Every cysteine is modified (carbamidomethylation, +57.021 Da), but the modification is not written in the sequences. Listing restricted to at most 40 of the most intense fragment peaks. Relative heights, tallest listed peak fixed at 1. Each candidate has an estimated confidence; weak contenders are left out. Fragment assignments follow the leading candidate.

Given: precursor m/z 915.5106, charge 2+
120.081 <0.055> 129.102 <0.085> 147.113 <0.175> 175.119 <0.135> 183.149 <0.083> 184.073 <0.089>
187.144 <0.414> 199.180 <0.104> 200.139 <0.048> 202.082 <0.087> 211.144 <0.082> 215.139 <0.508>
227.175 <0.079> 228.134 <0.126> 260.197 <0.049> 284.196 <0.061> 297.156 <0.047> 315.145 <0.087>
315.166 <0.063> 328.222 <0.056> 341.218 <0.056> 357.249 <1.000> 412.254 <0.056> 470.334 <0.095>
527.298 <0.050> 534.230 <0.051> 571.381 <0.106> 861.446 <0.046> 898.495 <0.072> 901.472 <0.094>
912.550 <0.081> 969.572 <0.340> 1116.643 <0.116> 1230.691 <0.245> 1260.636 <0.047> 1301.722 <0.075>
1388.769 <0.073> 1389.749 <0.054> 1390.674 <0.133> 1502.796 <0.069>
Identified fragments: 147.11 = y1, 260.20 = y2, 357.25 = y3, 470.33 = y4, 571.38 = y5, 912.55 = y9, 969.57 = y10, 1116.64 = y11, 1230.69 = y12, 1301.72 = y13, 1502.80 = y15, 215.14 = b2, 328.22 = b3, 861.45 = b8, 129.10 = y1-H2O, 187.14 = a2, 183.15 = int. IP-CO, 184.07 = int. NS-H2O, 199.18 = int. II-CO, 200.14 = int. IN-CO, 202.08 = int. NS, 211.14 = int. IP, 227.18 = int. II, 228.13 = int. IN, 297.16 = int. INS-H2O, 315.17 = int. INS, 341.22 = int. IIN, 120.08 = immonium F
Suggested sequence: TIINSANFGGANVTIPLK
Confidence: confident
PTMs: none
Elemental formula: C82H136N22O25
Error: +1.1 ppm
Share of listed intensity explained: 83%
Protein match: Pentafunctional AROM polypeptide (A0A0F7SV77)
Position in protein: 1379-1396
Precursor neutral mass: 1829.007 Da
Residues whose order the peaks leave open: T1-I2, N4-S5, G10-V13

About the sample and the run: organism=Phaffia rhodozyma. The study asks how the E3 ubiquitin ligase PTR1 regulates carotenoid, sterol and lipid metabolism in the astaxanthin-producing yeast Xanthophyllomyces dendrorhous. Ubiquitinated peptides from wild-type strain CBS 6938 cells were compared with those from a PTR1-disrupted mutant. Digestion of the proteins employed trypsin. Instrument: Q Exactive HF-X, HCD.